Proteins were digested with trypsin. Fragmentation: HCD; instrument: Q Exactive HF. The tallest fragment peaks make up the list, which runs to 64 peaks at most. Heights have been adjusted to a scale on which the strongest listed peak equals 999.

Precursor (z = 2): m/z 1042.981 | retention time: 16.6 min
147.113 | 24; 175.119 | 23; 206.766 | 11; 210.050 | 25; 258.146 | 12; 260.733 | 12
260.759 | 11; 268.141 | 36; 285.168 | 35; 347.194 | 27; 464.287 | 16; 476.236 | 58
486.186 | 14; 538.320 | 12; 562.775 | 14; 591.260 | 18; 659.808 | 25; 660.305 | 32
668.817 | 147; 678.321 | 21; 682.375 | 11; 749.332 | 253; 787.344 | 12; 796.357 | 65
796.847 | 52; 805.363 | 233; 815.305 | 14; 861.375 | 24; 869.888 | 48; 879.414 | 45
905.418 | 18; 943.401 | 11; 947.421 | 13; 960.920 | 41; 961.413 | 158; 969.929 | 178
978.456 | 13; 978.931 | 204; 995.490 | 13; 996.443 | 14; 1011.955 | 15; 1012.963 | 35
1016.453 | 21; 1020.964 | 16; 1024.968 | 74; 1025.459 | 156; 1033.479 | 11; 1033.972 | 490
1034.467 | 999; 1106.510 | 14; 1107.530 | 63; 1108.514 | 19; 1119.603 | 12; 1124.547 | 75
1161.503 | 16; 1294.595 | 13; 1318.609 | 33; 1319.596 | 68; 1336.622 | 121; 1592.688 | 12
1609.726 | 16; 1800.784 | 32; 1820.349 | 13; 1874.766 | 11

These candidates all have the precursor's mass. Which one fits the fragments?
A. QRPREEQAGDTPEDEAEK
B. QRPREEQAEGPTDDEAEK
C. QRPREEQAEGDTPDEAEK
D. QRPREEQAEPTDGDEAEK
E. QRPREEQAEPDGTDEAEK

The answer is E. b and y ions matched in the spectrum: 15 for A, 18 for B, 18 for C, 18 for D and 20 for E.

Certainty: 99%
Labelled peaks: parent-NH3(2+) = 1034.467; parent-H2O(2+) = 1033.972; y7 = 749.332; b14(2+) = 805.363; b17(2+) = 969.929; y9 = 961.413; b11(2+) = 668.817; b11 = 1336.622; b9 = 1124.547; b11-NH3 = 1319.596; b14-H2O(2+) = 796.357; b9-NH3 = 1107.530; y4 = 476.236; b14-NH3(2+) = 796.847; b15(2+) = 869.888; b17-H2O(2+) = 960.920; b2-NH3 = 268.141; b2 = 285.168; b11-H2O = 1318.609; b11-NH3(2+) = 660.305; y16 = 1800.784; y3 = 347.194; b11-H2O(2+) = 659.808; b15-NH3(2+) = 861.375; y1 = 147.113; y5 = 591.260; b16(2+) = 905.418; y11 = 1161.503; b14 = 1609.726; int. PDGTD = 486.186; b9(2+) = 562.775; b8 = 995.490; y2-H2O = 258.146; b4 = 538.320; b14-NH3 = 1592.688; y9-H2O = 943.401